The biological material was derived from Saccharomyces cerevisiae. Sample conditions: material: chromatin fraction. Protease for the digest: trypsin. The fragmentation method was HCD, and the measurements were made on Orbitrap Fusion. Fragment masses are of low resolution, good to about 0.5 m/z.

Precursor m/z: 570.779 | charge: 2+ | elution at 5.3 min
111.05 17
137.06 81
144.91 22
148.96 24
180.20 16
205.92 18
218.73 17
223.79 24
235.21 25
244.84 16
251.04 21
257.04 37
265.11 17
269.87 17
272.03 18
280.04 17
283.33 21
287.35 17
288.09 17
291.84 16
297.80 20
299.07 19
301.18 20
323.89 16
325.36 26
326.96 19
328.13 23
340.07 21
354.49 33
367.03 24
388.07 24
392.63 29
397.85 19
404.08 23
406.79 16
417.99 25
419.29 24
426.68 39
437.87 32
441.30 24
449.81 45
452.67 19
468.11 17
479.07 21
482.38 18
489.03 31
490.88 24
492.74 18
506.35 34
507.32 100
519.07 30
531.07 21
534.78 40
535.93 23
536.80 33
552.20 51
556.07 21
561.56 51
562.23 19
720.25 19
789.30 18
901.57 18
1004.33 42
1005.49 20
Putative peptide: unassigned
Observed mass: 1139.543 Da